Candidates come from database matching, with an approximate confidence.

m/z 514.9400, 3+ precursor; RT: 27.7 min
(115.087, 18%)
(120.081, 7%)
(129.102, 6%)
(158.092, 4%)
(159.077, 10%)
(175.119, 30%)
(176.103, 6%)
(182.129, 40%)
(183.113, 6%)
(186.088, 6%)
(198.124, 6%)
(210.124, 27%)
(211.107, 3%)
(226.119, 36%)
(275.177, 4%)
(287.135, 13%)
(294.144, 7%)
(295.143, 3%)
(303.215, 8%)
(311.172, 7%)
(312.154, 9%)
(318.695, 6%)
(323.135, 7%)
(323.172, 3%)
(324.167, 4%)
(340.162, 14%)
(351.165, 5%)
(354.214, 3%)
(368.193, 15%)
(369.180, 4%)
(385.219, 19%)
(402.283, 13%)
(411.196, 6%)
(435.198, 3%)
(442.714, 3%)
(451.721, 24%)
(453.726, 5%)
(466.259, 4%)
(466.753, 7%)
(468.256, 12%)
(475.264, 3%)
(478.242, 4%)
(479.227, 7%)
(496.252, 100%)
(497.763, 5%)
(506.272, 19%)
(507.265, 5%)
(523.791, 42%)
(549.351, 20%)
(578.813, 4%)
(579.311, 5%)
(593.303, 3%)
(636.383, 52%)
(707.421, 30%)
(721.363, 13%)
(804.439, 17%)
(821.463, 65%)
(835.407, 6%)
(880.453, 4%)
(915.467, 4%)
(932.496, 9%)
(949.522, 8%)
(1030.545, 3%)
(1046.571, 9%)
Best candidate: [Gln->pyro-Glu]-QVTGQPQNASFVKR - 99%
PTMs: cyclisation to pyroglutamate on the N-terminus
Theoretical neutral mass: 1541.7950 Da
Matched intensity: 57%
From protein: Torsin-1A-interacting protein 1 (TOR1AIP1, Q5JTV8)
Observed mass: 1541.798 Da
Order taken from the database: Q1-V2
Peak labels:
(115.087, 18%) n/a
(120.081, 7%) imm. F
(129.102, 6%) n/a
(158.092, 4%) y1-NH3
(159.077, 10%) internal-TG
(175.119, 30%) y1
(176.103, 6%) n/a
(182.129, 40%) n/a
(183.113, 6%) a2
(186.088, 6%) internal-GQ
(198.124, 6%) internal-QP-CO
(210.124, 27%) n/a
(211.107, 3%) b2
(226.119, 36%) internal-QP
(275.177, 4%) y4^2
(287.135, 13%) internal-TGQ
(294.144, 7%) b3-H2O
(295.143, 3%) n/a
(303.215, 8%) y2
(311.172, 7%) n/a
(312.154, 9%) b3
(318.695, 6%) y5^2
(323.135, 7%) n/a
(323.172, 3%) n/a
(324.167, 4%) n/a
(340.162, 14%) internal-PQN
(351.165, 5%) b4-H2O
(354.214, 3%) y6^2
(368.193, 15%) n/a
(369.180, 4%) b4
(385.219, 19%) n/a
(402.283, 13%) y3
(411.196, 6%) internal-GQPQ
(435.198, 3%) n/a
(442.714, 3%) n/a
(451.721, 24%) n/a
(453.726, 5%) n/a
(466.259, 4%) y8-H2O^2
(466.753, 7%) y8-NH3^2
(468.256, 12%) n/a
(475.264, 3%) y8^2
(478.242, 4%) n/a
(479.227, 7%) b5-H2O
(496.252, 100%) n/a
(497.763, 5%) n/a
(506.272, 19%) n/a
(507.265, 5%) n/a
(523.791, 42%) y9^2
(549.351, 20%) y4
(578.813, 4%) y10-H2O^2
(579.311, 5%) y10-NH3^2
(593.303, 3%) n/a
(636.383, 52%) y5
(707.421, 30%) y6
(721.363, 13%) n/a
(804.439, 17%) y7-NH3
(821.463, 65%) y7
(835.407, 6%) n/a
(880.453, 4%) n/a
(915.467, 4%) n/a
(932.496, 9%) y8-NH3
(949.522, 8%) y8
(1030.545, 3%) n/a
(1046.571, 9%) y9

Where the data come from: The sample was taken from Homo sapiens. The digestion used trypsin. Fragmentation mode: HCD.